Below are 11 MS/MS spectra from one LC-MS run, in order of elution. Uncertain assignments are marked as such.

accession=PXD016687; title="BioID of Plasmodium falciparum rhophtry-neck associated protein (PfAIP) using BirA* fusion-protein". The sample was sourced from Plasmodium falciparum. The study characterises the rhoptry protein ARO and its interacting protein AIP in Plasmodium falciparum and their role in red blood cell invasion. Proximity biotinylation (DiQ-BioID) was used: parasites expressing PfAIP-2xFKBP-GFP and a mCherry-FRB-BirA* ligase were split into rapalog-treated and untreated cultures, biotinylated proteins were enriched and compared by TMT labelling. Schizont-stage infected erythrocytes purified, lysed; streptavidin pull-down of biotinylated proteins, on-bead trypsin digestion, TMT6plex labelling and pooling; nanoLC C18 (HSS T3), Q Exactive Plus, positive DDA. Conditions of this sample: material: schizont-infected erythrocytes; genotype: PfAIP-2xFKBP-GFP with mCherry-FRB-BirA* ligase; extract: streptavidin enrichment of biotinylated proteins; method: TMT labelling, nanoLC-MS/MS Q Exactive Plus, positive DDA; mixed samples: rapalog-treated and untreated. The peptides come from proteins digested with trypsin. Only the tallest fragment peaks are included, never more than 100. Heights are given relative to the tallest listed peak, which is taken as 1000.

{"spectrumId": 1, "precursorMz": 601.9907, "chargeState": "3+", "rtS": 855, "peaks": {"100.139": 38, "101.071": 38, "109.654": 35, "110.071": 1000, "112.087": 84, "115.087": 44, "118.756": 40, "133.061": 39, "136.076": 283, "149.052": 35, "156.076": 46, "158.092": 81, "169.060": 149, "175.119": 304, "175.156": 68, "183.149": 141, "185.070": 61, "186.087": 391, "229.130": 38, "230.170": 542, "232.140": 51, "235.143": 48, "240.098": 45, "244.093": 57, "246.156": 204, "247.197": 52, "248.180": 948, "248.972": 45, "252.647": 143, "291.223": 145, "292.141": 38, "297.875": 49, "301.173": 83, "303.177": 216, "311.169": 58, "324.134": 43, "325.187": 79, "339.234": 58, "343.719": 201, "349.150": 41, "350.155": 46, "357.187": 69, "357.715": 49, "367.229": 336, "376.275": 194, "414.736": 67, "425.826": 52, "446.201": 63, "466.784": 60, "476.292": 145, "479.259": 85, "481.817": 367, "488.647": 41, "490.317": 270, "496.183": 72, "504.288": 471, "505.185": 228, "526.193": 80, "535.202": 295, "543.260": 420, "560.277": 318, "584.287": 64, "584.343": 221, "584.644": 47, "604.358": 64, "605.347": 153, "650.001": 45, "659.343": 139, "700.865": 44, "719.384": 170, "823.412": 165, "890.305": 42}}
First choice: (+229.16)-HHPLNEQNN(+0.98)NK(+229.16) - low; alternatively (+229.16)-HHPLNEQN(+0.98)NNK(+229.16) - very low
Peak labels (best match):
  110.071 immonium H
  230.170 tag ion
  504.288 b2
  367.229 b1
  490.317 y2
  303.177 y3^2+
  376.275 y1
  719.384 y4
  605.347 y3
  476.292 a2
  252.647 b2^2+
  479.259 b6^2+
  301.173 b3^2+
  325.187 int PLN
  414.736 b5^2+
  339.234 a1
  357.715 b4^2+
  101.071 immonium Q

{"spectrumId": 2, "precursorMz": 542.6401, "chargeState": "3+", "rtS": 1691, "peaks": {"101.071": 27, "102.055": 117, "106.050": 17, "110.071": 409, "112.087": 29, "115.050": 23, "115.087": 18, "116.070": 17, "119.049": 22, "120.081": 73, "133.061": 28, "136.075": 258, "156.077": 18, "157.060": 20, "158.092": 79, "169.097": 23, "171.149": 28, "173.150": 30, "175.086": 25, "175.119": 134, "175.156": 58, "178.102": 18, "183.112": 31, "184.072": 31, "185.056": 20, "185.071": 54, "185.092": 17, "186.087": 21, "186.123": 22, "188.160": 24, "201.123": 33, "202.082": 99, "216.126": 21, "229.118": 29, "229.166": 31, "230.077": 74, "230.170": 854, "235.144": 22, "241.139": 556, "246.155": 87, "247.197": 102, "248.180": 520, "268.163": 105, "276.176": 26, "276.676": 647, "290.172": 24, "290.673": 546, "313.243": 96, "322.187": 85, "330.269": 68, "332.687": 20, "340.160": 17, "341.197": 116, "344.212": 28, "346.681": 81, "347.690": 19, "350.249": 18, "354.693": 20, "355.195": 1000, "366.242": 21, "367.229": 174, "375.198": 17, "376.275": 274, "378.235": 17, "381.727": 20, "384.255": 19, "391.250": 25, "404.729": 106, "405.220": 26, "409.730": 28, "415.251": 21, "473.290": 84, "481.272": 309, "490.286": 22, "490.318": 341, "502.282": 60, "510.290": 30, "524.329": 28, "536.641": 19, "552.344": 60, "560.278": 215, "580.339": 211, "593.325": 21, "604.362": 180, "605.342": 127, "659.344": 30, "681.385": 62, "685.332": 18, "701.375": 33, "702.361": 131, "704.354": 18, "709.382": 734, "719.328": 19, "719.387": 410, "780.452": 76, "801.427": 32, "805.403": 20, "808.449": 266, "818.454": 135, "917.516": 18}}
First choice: (+229.16)-HNVEVVNN(+0.98)NK(+229.16) - moderate; alternatively (+229.16)-HNVEVVN(+0.98)NNK(+229.16) - very low
The doubt is over which residue is modified.
Peak labels (best match):
  355.195 b4^2+
  230.170 tag ion
  709.382 b4
  241.139 b2^2+
  290.673 b3^2+
  719.387 y4
  110.071 immonium H
  490.318 y2
  481.272 b2
  376.275 y1
  808.449 b5
  580.339 b3
  367.229 b1
  818.454 y5
  702.361 y4-17
  605.342 y3
  102.055 immonium E
  404.729 b5^2+
  202.082 int NN(+0.98)-28
  473.290 y2-17
  346.681 b4-17^2+
  780.452 a5
  230.077 int NN(+0.98)
  681.385 a4
  502.282 b7-18^2+
  552.344 a3
  201.123 int VE-28
  701.375 y4-18
  801.427 y5-17
  229.118 int VE
  409.730 y5^2+
  917.516 y6

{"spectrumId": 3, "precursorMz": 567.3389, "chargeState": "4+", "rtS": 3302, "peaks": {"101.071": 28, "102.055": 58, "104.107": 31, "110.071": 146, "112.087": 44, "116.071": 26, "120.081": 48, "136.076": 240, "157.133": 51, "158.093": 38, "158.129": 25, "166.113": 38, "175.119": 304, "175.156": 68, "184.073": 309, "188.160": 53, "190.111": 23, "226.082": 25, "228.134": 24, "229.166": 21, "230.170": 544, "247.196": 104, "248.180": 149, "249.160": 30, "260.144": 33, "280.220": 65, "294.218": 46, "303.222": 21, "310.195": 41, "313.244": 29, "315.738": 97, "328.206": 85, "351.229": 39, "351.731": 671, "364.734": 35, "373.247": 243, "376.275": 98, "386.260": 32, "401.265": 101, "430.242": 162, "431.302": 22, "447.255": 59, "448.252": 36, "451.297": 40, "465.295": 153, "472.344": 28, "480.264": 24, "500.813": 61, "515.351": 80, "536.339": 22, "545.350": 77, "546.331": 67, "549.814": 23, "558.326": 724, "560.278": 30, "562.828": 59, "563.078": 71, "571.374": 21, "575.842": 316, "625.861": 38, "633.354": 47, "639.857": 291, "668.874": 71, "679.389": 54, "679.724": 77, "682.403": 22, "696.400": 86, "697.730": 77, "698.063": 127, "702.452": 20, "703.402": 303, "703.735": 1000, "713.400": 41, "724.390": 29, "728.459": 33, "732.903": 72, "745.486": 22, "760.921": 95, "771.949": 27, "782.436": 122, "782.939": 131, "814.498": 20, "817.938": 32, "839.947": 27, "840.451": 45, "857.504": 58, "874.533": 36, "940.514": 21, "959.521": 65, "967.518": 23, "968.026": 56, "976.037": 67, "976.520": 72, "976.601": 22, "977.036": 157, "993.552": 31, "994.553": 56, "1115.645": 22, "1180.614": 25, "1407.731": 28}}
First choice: (+229.16)-K(+229.16)DVQADYIENVK(+229.16)R picked at isotope +1 - very high
Peak labels:
  558.326 b6^2+
  351.731 b2^2+
  230.170 tag ion
  575.842 y7^2+
  175.119 y1
  639.857 b7^2+
  373.247 y4^2+
  136.076 immonium Y
  465.295 b4^2+
  782.939 y11^2+ M+1
  782.436 y11^2+
  401.265 b3^2+
  760.921 b9^2+
  696.400 b8^2+
  515.351 y2-17
  732.903 y10^2+
  668.874 y9^2+
  563.078 precursor-17^4+ M+1
  500.813 b5^2+
  562.828 precursor-17^4+
  102.055 immonium E
  857.504 y5-17
  633.354 y8^2+
  294.218 b1^2+
  840.451 y12^2+ M+1
  112.087 immonium R-17
  158.093 y1-17
  874.533 y5
  364.734 y4-17^2+
  728.459 y4-17
  817.938 b10^2+
  724.390 y10-17^2+
  101.071 immonium Q
  839.947 y12^2+
  228.134 int VQ
  549.814 b6-17^2+
  1115.645 b6
  745.486 y4
  571.374 int NVK(+229.16)
  702.452 b2

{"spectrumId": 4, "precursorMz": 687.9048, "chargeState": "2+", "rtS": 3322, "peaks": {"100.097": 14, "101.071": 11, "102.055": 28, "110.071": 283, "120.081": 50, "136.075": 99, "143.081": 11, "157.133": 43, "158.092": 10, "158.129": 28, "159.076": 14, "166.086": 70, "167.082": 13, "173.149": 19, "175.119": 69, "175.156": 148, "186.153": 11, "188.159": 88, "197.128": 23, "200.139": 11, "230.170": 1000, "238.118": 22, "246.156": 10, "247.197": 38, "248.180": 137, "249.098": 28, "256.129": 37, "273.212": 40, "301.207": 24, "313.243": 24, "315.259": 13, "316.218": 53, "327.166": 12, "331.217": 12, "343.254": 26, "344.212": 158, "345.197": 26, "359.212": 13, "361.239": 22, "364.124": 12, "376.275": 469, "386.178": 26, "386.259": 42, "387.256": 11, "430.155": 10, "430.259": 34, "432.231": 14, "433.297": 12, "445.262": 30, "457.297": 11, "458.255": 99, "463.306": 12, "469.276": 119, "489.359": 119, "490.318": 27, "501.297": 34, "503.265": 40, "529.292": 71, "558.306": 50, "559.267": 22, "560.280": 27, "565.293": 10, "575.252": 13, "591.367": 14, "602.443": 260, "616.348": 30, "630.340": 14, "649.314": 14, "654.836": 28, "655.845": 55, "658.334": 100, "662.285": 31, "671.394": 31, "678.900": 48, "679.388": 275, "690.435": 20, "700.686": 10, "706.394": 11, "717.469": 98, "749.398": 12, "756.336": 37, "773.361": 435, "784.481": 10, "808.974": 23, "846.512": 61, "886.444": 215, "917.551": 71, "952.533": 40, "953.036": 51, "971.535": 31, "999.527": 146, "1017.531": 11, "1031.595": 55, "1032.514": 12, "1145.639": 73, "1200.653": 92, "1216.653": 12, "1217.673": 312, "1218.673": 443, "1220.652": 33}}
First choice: (+229.16)-NNAEDLIK(+229.16) - very high
Peak labels:
  230.170 tag ion
  376.275 y1
  773.361 b5
  679.388 precursor-17^2+
  602.443 y3
  886.444 b6
  344.212 b1
  999.527 b7
  489.359 y2
  658.334 b4
  458.255 b2
  717.469 y4
  917.551 y6
  529.292 b3
  846.512 y5
  1031.595 y7
  316.218 a1
  678.900 precursor-18^2+
  756.336 b5-17
  501.297 a3
  430.259 a2
  971.535 a7
  102.055 immonium E
  630.340 a4
  430.155 int NAED

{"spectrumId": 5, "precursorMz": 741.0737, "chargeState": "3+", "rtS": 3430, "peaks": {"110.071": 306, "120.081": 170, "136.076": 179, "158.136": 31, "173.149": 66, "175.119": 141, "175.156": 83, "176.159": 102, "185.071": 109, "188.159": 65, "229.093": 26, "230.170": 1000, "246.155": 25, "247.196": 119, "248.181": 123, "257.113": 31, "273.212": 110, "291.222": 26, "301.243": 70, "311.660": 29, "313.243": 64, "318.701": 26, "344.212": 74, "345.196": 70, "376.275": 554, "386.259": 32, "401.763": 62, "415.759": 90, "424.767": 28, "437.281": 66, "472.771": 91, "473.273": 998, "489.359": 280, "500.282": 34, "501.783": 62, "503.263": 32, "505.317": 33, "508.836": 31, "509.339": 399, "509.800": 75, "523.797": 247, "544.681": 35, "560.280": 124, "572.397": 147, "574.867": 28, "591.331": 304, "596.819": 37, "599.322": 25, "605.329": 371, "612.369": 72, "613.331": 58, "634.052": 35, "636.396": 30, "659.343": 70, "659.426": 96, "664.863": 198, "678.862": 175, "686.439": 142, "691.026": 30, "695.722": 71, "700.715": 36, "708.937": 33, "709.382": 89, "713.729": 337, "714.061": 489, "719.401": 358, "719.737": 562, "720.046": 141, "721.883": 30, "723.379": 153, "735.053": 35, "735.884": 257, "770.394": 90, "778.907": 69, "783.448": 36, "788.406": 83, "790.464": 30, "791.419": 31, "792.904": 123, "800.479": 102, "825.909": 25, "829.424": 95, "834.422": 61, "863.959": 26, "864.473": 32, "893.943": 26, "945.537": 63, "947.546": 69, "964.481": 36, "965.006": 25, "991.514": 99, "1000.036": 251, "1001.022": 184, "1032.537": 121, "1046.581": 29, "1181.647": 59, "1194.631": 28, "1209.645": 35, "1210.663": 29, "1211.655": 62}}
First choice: (+229.16)-NK(+229.16)EDTYFNNM(+15.99)IK(+229.16) picked at isotope +1 - very high
Peak labels:
  230.170 tag ion
  473.273 b4^2+
  719.737 precursor-64^3+ M+1
  376.275 y1
  605.329 b6^2+
  719.401 precursor-64^3+
  489.359 y2
  735.884 b8^2+
  523.797 b5^2+
  136.076 immonium Y
  678.862 b7^2+
  120.081 immonium F
  572.397 y3-64
  686.439 y4-64
  792.904 b9^2+
  800.479 y5-64
  415.759 b3^2+
  344.212 b1
  947.546 y6-64
  945.537 b4
  1211.655 y8-64
  1181.647 a6
  596.819 b6-17^2+
  1209.645 b6
  735.053 precursor-17^3+
  864.473 y5
  636.396 y3
  1046.581 b5
  318.701 y3^2+

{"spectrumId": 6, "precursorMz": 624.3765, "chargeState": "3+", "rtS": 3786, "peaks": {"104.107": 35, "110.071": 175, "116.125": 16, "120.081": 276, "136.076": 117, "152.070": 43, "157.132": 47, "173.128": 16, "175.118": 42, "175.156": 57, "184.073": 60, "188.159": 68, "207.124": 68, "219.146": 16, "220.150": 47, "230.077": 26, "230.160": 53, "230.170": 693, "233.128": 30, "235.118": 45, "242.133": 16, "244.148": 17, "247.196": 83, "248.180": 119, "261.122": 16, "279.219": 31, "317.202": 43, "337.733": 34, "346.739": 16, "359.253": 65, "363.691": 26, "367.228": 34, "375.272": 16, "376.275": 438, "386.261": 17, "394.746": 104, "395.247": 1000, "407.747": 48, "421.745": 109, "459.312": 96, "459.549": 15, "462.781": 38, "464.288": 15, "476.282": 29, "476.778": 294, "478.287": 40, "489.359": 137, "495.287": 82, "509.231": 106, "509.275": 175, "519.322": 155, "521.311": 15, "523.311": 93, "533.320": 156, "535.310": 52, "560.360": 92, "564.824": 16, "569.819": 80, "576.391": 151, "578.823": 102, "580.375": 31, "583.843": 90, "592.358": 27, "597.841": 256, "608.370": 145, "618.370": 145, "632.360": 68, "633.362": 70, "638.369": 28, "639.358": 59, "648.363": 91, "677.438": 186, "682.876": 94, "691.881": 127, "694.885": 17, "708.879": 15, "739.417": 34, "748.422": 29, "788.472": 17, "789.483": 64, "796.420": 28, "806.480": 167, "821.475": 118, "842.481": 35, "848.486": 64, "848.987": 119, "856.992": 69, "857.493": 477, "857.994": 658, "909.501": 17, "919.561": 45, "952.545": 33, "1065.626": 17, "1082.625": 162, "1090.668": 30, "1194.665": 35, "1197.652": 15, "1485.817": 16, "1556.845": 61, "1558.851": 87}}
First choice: (+229.16)-SK(+229.16)DYINSLNK(+229.16) picked at isotope +2 - high; alternatively (+229.16)-SK(+229.16)DYINSNLK(+229.16) picked at isotope +2 - very low
These differ by one swap of neighbours.
Peak labels (best match):
  395.247 b3^2+
  230.170 tag ion
  376.275 y1
  476.778 b4^2+
  533.320 b5^2+
  136.076 immonium Y
  359.253 y1-17
  789.483 b3
  317.202 b1
  337.733 b2^2+
  952.545 b4
  1065.626 b5

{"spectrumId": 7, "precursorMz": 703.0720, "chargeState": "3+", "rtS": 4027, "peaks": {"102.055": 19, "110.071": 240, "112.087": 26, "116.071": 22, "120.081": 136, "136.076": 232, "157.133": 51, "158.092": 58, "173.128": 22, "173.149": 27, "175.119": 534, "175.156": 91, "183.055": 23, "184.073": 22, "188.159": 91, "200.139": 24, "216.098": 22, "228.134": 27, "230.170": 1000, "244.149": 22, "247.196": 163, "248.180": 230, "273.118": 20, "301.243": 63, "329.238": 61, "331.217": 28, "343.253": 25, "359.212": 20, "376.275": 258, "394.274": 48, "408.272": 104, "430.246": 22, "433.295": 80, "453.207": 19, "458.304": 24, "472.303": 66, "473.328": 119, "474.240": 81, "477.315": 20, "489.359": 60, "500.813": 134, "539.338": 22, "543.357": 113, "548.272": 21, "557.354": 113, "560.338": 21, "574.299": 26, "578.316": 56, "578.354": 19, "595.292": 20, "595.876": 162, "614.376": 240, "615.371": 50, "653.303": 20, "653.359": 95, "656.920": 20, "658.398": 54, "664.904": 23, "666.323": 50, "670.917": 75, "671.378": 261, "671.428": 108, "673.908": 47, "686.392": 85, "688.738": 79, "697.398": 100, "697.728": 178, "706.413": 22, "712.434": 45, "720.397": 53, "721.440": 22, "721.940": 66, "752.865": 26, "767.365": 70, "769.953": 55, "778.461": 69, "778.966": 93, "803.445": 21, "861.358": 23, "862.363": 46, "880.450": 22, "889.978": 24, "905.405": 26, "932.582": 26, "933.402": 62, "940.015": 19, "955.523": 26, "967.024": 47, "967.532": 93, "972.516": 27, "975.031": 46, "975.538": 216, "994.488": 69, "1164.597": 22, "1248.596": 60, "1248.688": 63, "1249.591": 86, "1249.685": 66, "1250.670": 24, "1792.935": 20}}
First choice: (+229.16)-VK(+229.16)EQGLNITNVYN(+0.98)R - very high
Peak labels:
  230.170 tag ion
  175.119 y1
  614.376 b7^2+
  136.076 immonium Y
  697.728 precursor-17^3+ M+1
  500.813 b5^2+
  557.354 b6^2+
  408.272 b3^2+
  697.398 precursor-17^3+
  778.966 b10^2+ M+1
  670.917 b8^2+
  767.365 y6
  994.488 y8
  778.461 b10^2+
  472.303 b4^2+
  301.243 a1
  329.238 b1
  158.092 y1-17
  769.953 b10-17^2+
  666.323 y5
  712.434 b9-18^2+
  112.087 immonium R-17
  889.978 y13^2+
  721.440 b9^2+
  880.450 y7
  1164.597 y10
  273.118 y2-17
  102.055 immonium E
  453.207 y3

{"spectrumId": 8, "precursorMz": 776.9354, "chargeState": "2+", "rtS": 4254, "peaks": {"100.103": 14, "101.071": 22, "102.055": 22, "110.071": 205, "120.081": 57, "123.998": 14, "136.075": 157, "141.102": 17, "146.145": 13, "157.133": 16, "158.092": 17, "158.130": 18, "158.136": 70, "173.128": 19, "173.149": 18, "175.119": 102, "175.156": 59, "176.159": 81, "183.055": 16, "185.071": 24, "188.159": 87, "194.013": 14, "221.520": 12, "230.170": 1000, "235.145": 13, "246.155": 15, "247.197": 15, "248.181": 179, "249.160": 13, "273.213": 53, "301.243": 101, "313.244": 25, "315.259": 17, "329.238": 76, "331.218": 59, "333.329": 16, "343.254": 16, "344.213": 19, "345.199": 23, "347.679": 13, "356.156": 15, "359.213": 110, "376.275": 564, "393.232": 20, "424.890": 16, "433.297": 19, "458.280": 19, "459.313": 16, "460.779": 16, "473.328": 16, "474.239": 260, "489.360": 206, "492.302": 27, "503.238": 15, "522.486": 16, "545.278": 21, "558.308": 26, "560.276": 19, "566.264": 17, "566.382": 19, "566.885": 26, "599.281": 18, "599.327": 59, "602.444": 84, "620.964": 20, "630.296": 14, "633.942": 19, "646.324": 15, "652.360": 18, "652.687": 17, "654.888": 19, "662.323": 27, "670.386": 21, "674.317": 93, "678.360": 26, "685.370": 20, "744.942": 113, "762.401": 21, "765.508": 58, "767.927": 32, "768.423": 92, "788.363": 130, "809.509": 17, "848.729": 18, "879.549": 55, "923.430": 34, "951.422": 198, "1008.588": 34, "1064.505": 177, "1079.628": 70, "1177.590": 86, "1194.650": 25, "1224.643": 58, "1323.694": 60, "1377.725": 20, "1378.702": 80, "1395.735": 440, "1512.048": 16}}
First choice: (+229.16)-EN(+0.98)AENYLIK(+229.16) - very high
Peak labels:
  230.170 tag ion
  376.275 y1
  474.239 b2
  489.360 y2
  951.422 b6
  1064.505 b7
  136.075 immonium Y
  788.363 b5
  359.213 b1
  674.317 b4
  768.423 precursor-17^2+
  1177.590 b8
  602.444 y3
  1079.628 y7
  331.218 a1
  765.508 y4
  879.549 y5
  1008.588 y6
  923.430 a6
  767.927 precursor-18^2+
  1194.650 y8
  102.055 immonium E
  545.278 b3
  646.324 a4

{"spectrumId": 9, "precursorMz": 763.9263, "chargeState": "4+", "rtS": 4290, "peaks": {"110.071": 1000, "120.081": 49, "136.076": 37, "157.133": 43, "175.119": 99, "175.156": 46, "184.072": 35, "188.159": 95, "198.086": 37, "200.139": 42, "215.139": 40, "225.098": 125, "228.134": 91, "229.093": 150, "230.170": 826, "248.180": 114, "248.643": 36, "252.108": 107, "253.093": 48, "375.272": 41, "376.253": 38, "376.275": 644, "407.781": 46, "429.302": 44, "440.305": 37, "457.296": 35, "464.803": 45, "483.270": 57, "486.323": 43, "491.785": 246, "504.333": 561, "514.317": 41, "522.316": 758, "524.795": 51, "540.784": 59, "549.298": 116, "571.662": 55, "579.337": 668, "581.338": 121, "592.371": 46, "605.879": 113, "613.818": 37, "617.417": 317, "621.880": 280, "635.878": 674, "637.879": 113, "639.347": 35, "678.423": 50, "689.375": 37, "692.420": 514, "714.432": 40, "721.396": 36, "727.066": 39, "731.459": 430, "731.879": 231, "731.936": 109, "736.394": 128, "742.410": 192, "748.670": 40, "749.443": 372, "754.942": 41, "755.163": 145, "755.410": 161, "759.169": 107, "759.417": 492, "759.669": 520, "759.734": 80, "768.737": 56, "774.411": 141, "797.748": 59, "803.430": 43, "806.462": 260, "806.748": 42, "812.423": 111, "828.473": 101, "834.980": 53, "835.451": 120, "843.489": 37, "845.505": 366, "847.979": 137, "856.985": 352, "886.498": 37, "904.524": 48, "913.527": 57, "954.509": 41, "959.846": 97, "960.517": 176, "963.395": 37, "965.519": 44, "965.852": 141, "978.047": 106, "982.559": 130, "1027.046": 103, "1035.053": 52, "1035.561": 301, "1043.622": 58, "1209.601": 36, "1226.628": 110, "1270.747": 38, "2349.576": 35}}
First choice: (+229.16)-NIK(+229.16)NDNIINNTIEDHNNLQK(+229.16) picked at isotope +1 - very high
Peak labels:
  110.071 immonium H
  230.170 tag ion
  522.316 b5^2+
  635.878 b7^2+
  579.337 b6^2+
  376.275 y1
  504.333 y2
  759.669 precursor-17^4+ M+1
  692.420 b8^2+
  759.417 precursor-17^4+
  731.459 y4
  749.443 b9^2+
  845.505 y5
  856.985 b11^2+
  617.417 y3
  1035.561 b14^2+
  806.462 b10^2+
  491.785 y6^2+
  229.093 int NN
  774.411 b16^3+
  847.979 b11-18^2+
  982.559 y6
  736.394 b15^3+
  225.098 int DH-28
  549.298 y7^2+
  812.423 b17^3+
  1226.628 y8
  759.169 precursor-18^4+
  252.108 int HN
  978.047 b13^2+
  1027.046 b14-17^2+
  828.473 y5-17
  228.134 int NI
  540.784 y7-17^2+
  1043.622 b5
  913.527 b12^2+
  483.270 y6-17^2+
  904.524 b12-18^2+
  253.093 int DH
  407.781 b3^2+
  464.803 b4^2+
  429.302 a2
  486.323 y2-18
  200.139 int NI-28
  215.139 int TI
  714.432 y4-17
  1270.747 b7
  613.818 y8^2+
  1209.601 y8-17
  457.296 b2

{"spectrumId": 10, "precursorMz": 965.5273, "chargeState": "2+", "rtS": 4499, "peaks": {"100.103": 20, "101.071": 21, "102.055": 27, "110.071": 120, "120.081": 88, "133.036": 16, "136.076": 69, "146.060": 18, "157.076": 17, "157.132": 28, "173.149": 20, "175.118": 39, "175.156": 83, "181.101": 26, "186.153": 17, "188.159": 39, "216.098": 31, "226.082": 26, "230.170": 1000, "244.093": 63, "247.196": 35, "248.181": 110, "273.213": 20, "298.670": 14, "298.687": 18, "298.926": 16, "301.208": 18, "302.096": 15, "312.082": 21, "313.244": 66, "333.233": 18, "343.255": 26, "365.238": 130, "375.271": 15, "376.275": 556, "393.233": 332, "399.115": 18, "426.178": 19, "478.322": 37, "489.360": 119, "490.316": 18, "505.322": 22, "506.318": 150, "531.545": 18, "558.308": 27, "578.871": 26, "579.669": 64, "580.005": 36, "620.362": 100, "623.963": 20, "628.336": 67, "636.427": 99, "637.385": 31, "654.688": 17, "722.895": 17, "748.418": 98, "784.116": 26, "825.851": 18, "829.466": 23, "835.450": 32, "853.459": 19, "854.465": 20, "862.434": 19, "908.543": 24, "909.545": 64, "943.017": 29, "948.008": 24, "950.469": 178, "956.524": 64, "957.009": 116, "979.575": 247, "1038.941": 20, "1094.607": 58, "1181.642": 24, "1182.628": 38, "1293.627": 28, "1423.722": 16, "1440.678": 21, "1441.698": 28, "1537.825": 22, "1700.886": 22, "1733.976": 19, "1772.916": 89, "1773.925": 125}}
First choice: (+229.16)-YLNQSN(+0.98)AGSQFIK(+229.16) picked at isotope +1 - high
Peak labels:
  230.170 tag ion
  376.275 y1
  393.233 b1
  979.575 y7
  950.469 b6
  506.318 b2
  365.238 a1
  489.360 y2
  620.362 b3
  636.427 y3
  748.418 b4
  120.081 immonium F
  136.076 immonium Y
  909.545 y6 M+1
  956.524 precursor-17^2+
  244.093 int N(+0.98)AG
  1094.607 y8
  478.322 a2
  835.450 b5
  216.098 int QS
  1293.627 b10
  908.543 y6
  1181.642 y9
  101.071 immonium Q
  1440.678 b11
  1423.722 y11

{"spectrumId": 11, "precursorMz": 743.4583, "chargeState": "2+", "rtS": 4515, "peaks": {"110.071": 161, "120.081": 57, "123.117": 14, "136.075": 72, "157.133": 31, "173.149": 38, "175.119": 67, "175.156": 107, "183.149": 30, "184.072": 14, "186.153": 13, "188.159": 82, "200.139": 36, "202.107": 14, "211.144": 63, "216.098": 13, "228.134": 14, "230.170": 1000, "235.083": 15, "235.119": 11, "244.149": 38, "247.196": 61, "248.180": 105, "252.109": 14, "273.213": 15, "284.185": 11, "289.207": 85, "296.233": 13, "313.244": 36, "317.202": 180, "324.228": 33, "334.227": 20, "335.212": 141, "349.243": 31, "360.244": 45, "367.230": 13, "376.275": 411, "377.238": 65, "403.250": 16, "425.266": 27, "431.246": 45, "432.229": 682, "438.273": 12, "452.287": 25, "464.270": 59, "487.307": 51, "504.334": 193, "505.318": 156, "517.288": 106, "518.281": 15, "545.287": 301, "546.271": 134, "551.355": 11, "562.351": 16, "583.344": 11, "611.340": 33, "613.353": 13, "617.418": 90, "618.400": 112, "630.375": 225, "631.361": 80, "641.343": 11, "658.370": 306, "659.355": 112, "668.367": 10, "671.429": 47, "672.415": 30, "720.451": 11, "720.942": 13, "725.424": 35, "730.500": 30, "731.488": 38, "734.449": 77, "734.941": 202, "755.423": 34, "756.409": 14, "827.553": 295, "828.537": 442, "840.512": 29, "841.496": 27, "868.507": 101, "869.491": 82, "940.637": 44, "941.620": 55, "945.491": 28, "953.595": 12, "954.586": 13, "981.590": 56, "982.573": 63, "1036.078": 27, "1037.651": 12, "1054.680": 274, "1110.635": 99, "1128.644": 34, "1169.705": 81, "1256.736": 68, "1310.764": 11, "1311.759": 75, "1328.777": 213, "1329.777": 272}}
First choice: (+229.16)-SN(+0.98)NLPLIQK(+229.16) - high; alternatively (+229.16)-SNNLPLIQ(+0.98)K(+229.16) - very low
The doubt is over which residue is modified.
Peak labels (best match):
  230.170 tag ion
  432.229 b2
  376.275 y1
  827.553 y5
  1054.680 y7
  734.941 precursor-17^2+
  504.334 y2
  317.202 b1
  546.271 b3
  659.355 b4
  1110.635 b8
  617.418 y3
  289.207 a1
  869.491 b6
  1169.705 y8
  631.361 a4
  734.449 precursor-18^2+
  982.573 b7
  487.307 y2-17
  940.637 y6
  324.228 int LPL
  730.500 y4
  841.496 a6
  452.287 int PLIQ
  518.281 a3
  756.409 b5
  954.586 a7
  1037.651 y7-17
  438.273 int NLPL
  641.343 b4-18